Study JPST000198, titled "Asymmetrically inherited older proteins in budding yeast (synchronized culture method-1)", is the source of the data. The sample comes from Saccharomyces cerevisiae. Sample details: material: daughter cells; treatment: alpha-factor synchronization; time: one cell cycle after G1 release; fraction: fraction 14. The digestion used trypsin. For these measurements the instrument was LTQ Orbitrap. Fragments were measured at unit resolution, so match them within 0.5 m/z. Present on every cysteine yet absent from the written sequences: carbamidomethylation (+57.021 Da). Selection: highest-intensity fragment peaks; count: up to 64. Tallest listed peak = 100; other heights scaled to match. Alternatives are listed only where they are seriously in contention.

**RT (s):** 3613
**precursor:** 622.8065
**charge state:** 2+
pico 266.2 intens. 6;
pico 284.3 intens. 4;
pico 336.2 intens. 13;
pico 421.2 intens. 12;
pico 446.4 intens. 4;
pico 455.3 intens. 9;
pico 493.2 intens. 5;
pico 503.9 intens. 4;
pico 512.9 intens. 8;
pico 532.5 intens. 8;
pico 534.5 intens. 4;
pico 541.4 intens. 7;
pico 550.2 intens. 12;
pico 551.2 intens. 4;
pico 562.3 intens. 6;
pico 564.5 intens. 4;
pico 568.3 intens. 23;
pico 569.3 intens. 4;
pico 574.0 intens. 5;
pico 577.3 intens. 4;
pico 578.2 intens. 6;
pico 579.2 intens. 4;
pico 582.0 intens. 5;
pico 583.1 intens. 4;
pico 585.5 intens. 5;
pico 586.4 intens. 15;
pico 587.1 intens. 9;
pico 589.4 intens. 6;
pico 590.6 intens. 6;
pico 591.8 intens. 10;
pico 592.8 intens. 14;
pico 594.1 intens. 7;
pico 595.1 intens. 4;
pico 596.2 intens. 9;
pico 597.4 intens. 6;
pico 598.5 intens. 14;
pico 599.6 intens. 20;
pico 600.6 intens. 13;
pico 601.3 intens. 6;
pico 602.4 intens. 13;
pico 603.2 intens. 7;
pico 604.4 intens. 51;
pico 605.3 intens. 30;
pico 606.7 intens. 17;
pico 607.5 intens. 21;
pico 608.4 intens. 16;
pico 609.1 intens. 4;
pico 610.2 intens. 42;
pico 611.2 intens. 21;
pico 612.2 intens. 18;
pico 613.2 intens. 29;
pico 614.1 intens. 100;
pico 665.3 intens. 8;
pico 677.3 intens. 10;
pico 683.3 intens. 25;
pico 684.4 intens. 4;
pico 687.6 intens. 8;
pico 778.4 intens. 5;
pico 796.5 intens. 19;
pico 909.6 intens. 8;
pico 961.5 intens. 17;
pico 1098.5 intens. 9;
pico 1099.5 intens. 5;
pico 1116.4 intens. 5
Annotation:
* 266.2 = y2-H2O
* 284.3 = y2
* 336.2 = b3
* 421.2 = y3
* 455.3 = y7²⁺
* 512.9 = y8²⁺
* 541.4 = y9²⁺
* 550.2 = y4-H2O or b9²⁺
* 562.3 = b5
* 568.3 = y4
* 569.3 = y4 13C
* 614.1 = prec-H2O²⁺
* 665.3 = y5-H2O
* 677.3 = b6
* 683.3 = y5
* 684.4 = y5 13C
* 778.4 = y6-H2O
* 796.5 = y6
* 909.6 = y7
* 961.5 = b8
* 1098.5 = b9
* 1099.5 = b9 13C
Proposed peptides: {"YGDLLDFHHK": 0.99}
Calculated mass: 1243.5986 Da; Precursor mass error: -0.1 ppm; Explained intensity: 39%; Bonds covered: 9 of 9; Protein match: Presequence protease, mitochondrial (CYM1, P32898); Protein positions: 224-233; Protein's organism: Saccharomyces cerevisiae; Stretches of unproven order: none